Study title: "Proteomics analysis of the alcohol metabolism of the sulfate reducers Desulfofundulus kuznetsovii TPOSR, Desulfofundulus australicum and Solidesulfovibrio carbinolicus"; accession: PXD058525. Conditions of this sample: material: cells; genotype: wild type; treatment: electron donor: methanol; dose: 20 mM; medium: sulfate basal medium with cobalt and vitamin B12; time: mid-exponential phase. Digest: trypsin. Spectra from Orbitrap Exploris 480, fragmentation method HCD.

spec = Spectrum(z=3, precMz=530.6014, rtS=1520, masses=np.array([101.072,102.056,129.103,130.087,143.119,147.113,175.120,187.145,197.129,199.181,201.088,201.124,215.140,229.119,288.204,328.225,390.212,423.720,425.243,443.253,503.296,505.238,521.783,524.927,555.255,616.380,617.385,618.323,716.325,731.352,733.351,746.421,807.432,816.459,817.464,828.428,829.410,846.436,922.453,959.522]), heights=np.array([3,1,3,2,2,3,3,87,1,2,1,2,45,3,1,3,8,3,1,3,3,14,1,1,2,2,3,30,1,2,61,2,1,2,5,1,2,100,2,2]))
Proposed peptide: KSDSHLDFDLDAVK
Estimated confidence: 90%
Alternative assignments: nothing close
Modifications: none | Formula: C69H108N18O25 | Explained intensity: 4% | Backbone bonds with an ion: 5 of 13 | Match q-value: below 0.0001 | Protein match: Arginine--tRNA ligase (argS, A0A4P6HNX3) | Residues: 406-419 | Order taken from the database: S2-H5, F8-V13
Peak assignments:
* 129.103 = y1-H2O+
* 130.087 = y1-NH3+
* 147.113 = y1+
* 201.088 = b4-NH3++
* 524.927 = p-NH3+++
* 555.255 = b5+
* 731.352 = y13++
* 807.432 = y7+
* 922.453 = y8+
Probable co-eluting peptide: TLLDIDNTR, charge 2, m/z 530.79; its peaks: y1+ 175.120, b2+ 215.140, b3+ 328.225, y3+ 390.212, b4+ 443.253, y4+ 505.238, y5+ 618.323, y6+ 733.351, y7+ 846.436, y8+ 959.522